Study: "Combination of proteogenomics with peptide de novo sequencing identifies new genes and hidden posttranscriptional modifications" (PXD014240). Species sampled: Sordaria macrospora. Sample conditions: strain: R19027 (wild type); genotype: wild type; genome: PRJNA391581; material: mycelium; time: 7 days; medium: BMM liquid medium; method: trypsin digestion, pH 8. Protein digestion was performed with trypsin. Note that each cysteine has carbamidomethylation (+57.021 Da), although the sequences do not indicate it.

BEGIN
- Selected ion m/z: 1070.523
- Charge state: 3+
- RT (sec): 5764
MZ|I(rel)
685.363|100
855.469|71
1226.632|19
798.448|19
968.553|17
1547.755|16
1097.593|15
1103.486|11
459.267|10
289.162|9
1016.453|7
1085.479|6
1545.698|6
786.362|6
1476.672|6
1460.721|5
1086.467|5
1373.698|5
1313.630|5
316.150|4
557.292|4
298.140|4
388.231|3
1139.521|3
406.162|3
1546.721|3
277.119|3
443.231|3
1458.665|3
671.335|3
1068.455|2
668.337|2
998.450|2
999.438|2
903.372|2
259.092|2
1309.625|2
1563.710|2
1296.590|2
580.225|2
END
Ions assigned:
y2 +NR: 289.162
y3 +V: 388.231
y4 +A: 459.267
y6 +PE: 685.363
y7 +L: 798.448
y8 +G: 855.469
y9 +L: 968.553
y10 +E: 1097.593
y11 +E: 1226.632
y12 +F: 1373.698
y13 +S: 1460.721
y14 +S: 1547.755
b3 +LSD: 316.150
b5 +LQ: 557.292
b6 +N: 671.335
b7 +D: 786.362
b9 +TE: 1016.453
b10 +S: 1103.486
b12 +PL: 1313.630
b13 +Y: 1476.672
b14 +S: 1563.710
y6-NH3: 668.337
b3-H2O: 298.140
b9-H2O: 998.450
b9-NH3: 999.438
b10-H2O: 1085.479
b10-NH3: 1086.467
b12-NH3: 1296.590
b13-H2O: 1458.665
b14-H2O: 1545.698
internal EE: 259.092
internal FE: 277.119
internal FEE: 406.162
What it could be:
* LSDLQNDTESPLYSVSSFEELGLPEAVNR (confident, 99%)
Formula: C139H217N35O52
Explained intensity: 96%
Cleavages seen: 21 of 28
Protein match: RNA helicase (SMACR_03227, A0A8S8ZZ79)
Residues whose order the peaks leave open: L1-D3, L4-Q5, T8-E9, P11-L12, P24-E25, N28-R29